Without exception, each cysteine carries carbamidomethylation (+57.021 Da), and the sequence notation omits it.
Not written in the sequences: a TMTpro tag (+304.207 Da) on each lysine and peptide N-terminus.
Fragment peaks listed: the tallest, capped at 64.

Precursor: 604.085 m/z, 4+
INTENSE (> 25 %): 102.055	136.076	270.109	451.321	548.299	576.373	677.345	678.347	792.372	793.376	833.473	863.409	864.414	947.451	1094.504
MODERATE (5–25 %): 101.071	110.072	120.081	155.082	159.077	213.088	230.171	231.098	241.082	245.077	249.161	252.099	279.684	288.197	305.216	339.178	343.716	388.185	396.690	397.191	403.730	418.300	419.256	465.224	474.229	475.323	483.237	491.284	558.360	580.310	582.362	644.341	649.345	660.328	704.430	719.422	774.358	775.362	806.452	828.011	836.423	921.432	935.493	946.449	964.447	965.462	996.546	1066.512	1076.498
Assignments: {"451.321": "y(1) +K", "582.362": "y(2) +M", "719.422": "y(3) +H", "806.452": "y(4) +S", "403.730": "y(4) 2+", "935.493": "y(5) +E", "418.300": "b(1) +L", "475.323": "b(2) +G", "576.373": "b(3) +T", "704.430": "b(4) +Q", "833.473": "b(5) +E", "996.546": "b(6) +Y", "580.310": "y(7)-NH3 2+", "644.341": "y(8)-NH3 2+", "558.360": "b(3)-H2O", "101.071": "Q immonium", "102.055": "E immonium", "110.072": "H immonium", "136.076": "Y immonium", "305.216": "whole tag"}
Match: LGTQEYLQQLESHMK (0.99)
Theoretical neutral mass: 2412.2968 Da
Protein's organism: Mus musculus
Neutral mass: 2412.311 Da
Order not fixed by the main ion series: L7-L10

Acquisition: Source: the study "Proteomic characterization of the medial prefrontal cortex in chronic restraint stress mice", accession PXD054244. organism=Mus musculus. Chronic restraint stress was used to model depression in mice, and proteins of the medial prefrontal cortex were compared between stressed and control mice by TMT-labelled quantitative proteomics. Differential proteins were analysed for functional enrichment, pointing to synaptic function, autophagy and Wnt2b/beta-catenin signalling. Sample details: material: medial prefrontal cortex. Protease used: trypsin. Source instrument: Orbitrap Fusion Lumos.